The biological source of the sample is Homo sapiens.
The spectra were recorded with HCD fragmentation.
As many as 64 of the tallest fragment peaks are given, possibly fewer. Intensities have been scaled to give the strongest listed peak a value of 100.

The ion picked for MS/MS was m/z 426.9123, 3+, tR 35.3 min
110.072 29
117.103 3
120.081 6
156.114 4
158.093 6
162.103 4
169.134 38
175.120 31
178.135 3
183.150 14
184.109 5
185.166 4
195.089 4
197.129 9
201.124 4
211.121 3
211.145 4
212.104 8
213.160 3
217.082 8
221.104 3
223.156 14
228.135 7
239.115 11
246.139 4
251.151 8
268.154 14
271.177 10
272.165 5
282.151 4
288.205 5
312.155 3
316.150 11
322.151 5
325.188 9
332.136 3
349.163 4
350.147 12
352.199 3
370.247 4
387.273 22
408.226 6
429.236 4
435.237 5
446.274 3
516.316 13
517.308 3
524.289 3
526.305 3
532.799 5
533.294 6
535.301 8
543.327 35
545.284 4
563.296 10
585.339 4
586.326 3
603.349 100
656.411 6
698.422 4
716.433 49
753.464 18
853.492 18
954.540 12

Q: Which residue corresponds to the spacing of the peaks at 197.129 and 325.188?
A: With a residue mass of 128.059, glutamine (Q) matches the gap of 128.059.

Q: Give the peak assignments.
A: y1 +R 175.120; y2 +I 288.205; y3 +V 387.273; y4 +E 516.316; y5 +S 603.349; y6 +I 716.433; y7 +H 853.492; y8 +T 954.540; b2 +PV 197.129; b3 +Q 325.188; b5 +TH 563.296; b5^2+ 282.151; y1-NH3 158.093; y2-NH3 271.177; y3-NH3 370.247; y5-H2O 585.339; y5-NH3 586.326; y6-H2O 698.422; y9-H2O^2+ 532.799; y9-NH3^2+ 533.294; b4-H2O 408.226; b5-H2O 545.284; a2 169.134; a5 535.301; VI-CO internal 185.166; IS internal 201.124; TH-CO internal 211.121; VI internal 213.160; SE internal 217.082; TH-H2O internal 221.104; HI-CO internal 223.156; VQ internal 228.135; TH internal 239.115; HI internal 251.151; SEV internal 316.150; THI internal 352.199; ISEV internal 429.236; imm H 110.072

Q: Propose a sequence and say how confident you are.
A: PVQTHISEVIR, probability 99%
Probably mixed in: PPLPTVAR, 2+, precursor 425.76. Ions: y4 446.274; y5 543.327; y6 656.411; y7 753.464